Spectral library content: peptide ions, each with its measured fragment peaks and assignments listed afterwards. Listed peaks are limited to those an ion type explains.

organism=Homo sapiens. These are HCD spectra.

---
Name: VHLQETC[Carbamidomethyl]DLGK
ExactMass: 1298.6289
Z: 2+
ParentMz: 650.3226
productMz: [101.071, 101.108, 102.056, 110.071, 129.102, 130.086, 133.043, 147.113, 186.124, 204.134, 209.141, 237.135, 317.219, 350.219, 432.242, 478.281, 592.281, 600.788, 607.317, 693.324, 822.364, 932.417, 933.402, 950.431, 983.423, 1063.512, 1096.510]
height: [11, 5, 5, 28, 50, 10, 4, 22, 13, 21, 18, 100, 20, 30, 4, 4, 5, 49, 12, 12, 11, 6, 15, 25, 14, 63, 4]
assignment: ["Imm-Q", "Imm-K", "Imm-E", "Imm-H", "y1-H2O", "y1-NH3", "Imm-C(cam)", "y1", "y2-H2O", "y2", "a2", "b2", "y3", "b3", "y4", "b4", "y5", "y10++", "b5", "y6", "y7", "y8-H2O", "y8-NH3", "y8", "b8", "y9", "b9"]
Confidence in the match: secure

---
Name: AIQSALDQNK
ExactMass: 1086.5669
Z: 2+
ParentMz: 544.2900
productMz: [129.102, 130.087, 147.113, 157.133, 185.128, 188.103, 198.087, 201.122, 216.098, 229.118, 242.149, 243.108, 244.093, 244.129, 261.155, 313.186, 371.202, 372.187, 382.209, 389.213, 400.220, 443.224, 504.239, 617.323, 688.361, 775.398, 903.443]
height: [30, 4, 12, 100, 29, 3, 7, 3, 16, 5, 6, 5, 11, 5, 19, 5, 22, 21, 12, 19, 5, 20, 42, 31, 23, 49, 5]
assignment: ["y1-H2O", "y1-NH3", "y1", "a2", "b2", "internal QS-CO", "internal QS-H2O", "internal LD-CO", "internal QS", "internal LD", "internal IQ", "internal QN", "internal DQ", "y2-NH3", "y2", "b3", "y3-H2O", "y3-NH3", "b4-H2O", "y3", "b4", "y8-H2O++", "y4", "y5", "y6", "y7", "y8"]
Confidence in the match: secure